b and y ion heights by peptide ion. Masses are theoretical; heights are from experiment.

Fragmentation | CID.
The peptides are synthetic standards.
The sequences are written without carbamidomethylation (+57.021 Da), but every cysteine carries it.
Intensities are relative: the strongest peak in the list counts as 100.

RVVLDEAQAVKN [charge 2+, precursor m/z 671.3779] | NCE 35
256.18	1	b2
261.16	10	y2
355.25	3	b3
356.70	1	b6^2
360.22	4	y3
380.20	1	y7^2
392.22	9	b7^2
431.26	3	y4
456.25	12	b8^2
468.33	7	b4
491.77	22	b9^2
494.26	1	y9^2
541.30	4	b10^2
559.32	2	y5
583.36	33	b5
593.33	1	y11^2
605.35	4	b11^2
630.36	6	y6
712.40	21	b6
759.40	17	y7
783.44	12	b7
874.43	2	y8
911.49	24	b8
982.53	52	b9
987.51	2	y9
1081.60	100	b10
1086.58	1	y10
1185.65	1	y11
1209.69	1	b11

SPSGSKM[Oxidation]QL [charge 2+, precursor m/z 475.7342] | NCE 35
185.09	48	b2
260.16	14	y2
268.15	4	y4^2
272.12	11	b3
340.18	3	y6^2
346.16	8	b7^2
383.69	55	y7^2
407.20	12	y3
410.19	95	b8^2
416.18	11	b5
432.22	100	y8^2
535.29	14	y4
544.27	13	b6
622.32	23	y5
679.34	45	y6
691.31	30	b7
766.38	67	y7
819.37	20	b8

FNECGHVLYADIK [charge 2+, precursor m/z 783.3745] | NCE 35
260.20	12	y2
262.12	1	b2
373.14	1	b6^2
375.22	4	y3
391.16	4	b3
446.26	7	y4
479.22	1	b8^2
508.28	1	y9^2
551.19	3	b4
588.30	7	y10^2
608.21	6	b5
609.32	15	y5
652.82	14	y11^2
653.78	5	b11^2
710.32	13	b12^2
722.41	11	y6
745.27	100	b6
821.48	9	y7
844.34	15	b7
957.42	11	b8
958.54	16	y8
1015.56	11	y9
1120.49	11	b9
1175.59	6	y10
1191.53	4	b10
1304.63	1	y11
1306.55	38	b11
1418.67	3	y12
1419.64	16	b12

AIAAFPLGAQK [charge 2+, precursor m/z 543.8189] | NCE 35
185.13	16	b2
256.17	22	b3
275.17	3	y2
307.19	1	y6^2
327.20	23	b4
346.21	1	y3
380.72	5	y7^2
403.23	7	y4
416.24	1	y8^2
451.76	26	y9^2
474.27	49	b5
508.30	2	y10^2
516.31	2	y5
571.32	1	b6
613.37	100	y6
684.41	5	b7
741.43	1	b8
760.44	67	y7
812.47	4	b9
831.47	27	y8
902.51	60	y9
940.53	4	b10

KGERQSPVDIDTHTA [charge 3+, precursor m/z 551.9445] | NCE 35
186.12	1	b2
191.10	4	y2
215.11	1	y4^2
236.14	1	b4^2
300.17	1	b5^2
315.17	1	b3
328.16	2	y3
329.16	1	y6^2
343.68	3	b6^2
386.68	1	y7^2
392.21	2	b7^2
429.21	18	y4
441.74	22	b8^2
471.27	1	b4
484.74	4	y9^2
499.26	27	b9^2
528.25	11	y10^2
544.24	5	y5
555.80	1	b10^2
592.28	1	y11^2
599.33	1	b5
613.31	100	b11^2
657.32	9	y6
670.33	4	y12^2
686.36	3	b6
732.37	34	b13^2
734.85	1	y13^2
763.37	37	y14^2
772.35	9	y7
783.41	1	b7
871.42	1	y8
882.48	1	b8
968.47	2	y9
997.51	1	b9
1055.50	1	y10
1225.62	1	b11
1326.66	1	b12

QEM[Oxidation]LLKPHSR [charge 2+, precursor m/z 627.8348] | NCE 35
258.11	11	b2
262.15	11	y2
369.22	28	y6^2
399.21	2	y3
405.14	5	b3
496.26	100	y4
497.26	25	b8^2
499.28	55	y8^2
518.23	8	b4
563.81	36	y9^2
624.36	2	y5
631.31	3	b5
737.44	11	y6
759.41	6	b6
850.53	9	y7
993.52	3	b8
1080.55	11	b9

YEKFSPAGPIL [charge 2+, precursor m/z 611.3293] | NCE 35
245.19	1	y2
293.11	22	b2
328.16	1	b5^2
342.24	10	y3
376.68	1	b6^2
399.26	15	y4
412.20	1	b7^2
421.21	12	b3
440.71	1	b8^2
465.28	1	y9^2
470.30	3	y5
489.24	25	b9^2
529.80	1	y10^2
545.78	79	b10^2
567.35	100	y6
568.28	41	b4
654.38	18	y7
655.31	85	b5
752.36	3	b6
801.45	31	y8
823.40	29	b7
880.42	26	b8
929.55	64	y9
977.47	1	b9
1058.59	3	y10
1090.56	8	b10

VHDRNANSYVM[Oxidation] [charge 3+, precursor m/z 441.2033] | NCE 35
166.05	12	y1
176.58	1	b3^2
237.13	1	b2
254.63	1	b4^2
265.12	3	y2
311.66	1	b5^2
347.17	1	b6^2
352.16	1	b3
404.20	1	b7^2
428.18	1	y3
447.71	1	b8^2
485.72	1	y8^2
508.26	1	b4
515.22	2	y4
543.24	1	y9^2
578.78	100	b10^2
622.31	1	b5
629.26	1	y5
693.34	1	b6
700.30	1	y6
807.39	1	b7
894.42	1	b8
1057.48	1	b9

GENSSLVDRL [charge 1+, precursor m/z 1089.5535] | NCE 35
388.15	2	b4
403.23	2	y3
475.18	1	b5
502.30	4	y4
588.26	3	b6
615.38	5	y5
687.33	4	b7
702.41	7	y6
789.45	10	y7
802.36	1	b8
903.49	100	y8
958.46	40	b9
1032.53	1	y9

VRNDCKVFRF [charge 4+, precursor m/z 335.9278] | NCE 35
128.59	1	b2^2
166.09	7	y1
185.61	5	b3^2
235.13	2	y3^2
243.13	11	b4^2
256.18	9	b2
258.46	3	b6^3
284.67	5	y4^2
286.15	4	y6^3
322.19	10	y2
323.14	4	b5^2
324.50	20	y7^3
340.51	1	b8^3
348.71	5	y5^2
362.51	3	y8^3
370.22	9	b3
387.19	10	b6^2
392.54	10	b9^3
414.55	100	y9^3
428.73	61	y6^2
436.72	5	b7^2
469.26	28	y3
485.25	3	b4
486.24	16	y7^2
510.26	1	b8^2
543.26	8	y8^2
568.32	6	y4
645.28	2	b5
696.42	1	y5
773.37	1	b6

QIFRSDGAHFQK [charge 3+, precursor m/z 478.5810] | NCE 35
138.09	1	y2^2
147.11	7	y1
242.15	5	b2
275.17	5	y2
280.15	17	y4^2
315.67	3	y5^2
316.68	4	b5^2
344.18	100	y6^2
374.19	2	b6^2
389.22	1	b3
401.70	3	y7^2
402.70	1	b7^2
422.24	41	y3
438.22	5	b8^2
445.21	2	y8^2
506.75	7	b9^2
523.26	7	y9^2
545.32	1	b4
559.30	8	y4
580.29	11	b10^2
596.80	89	y10^2
630.34	5	y5
632.35	5	b5
644.32	11	b11^2
653.34	23	y11^2
687.36	16	y6
747.38	11	b6
802.38	1	y7
804.40	1	b7
875.44	1	b8
889.42	1	y8
1012.50	1	b9
1159.56	1	b10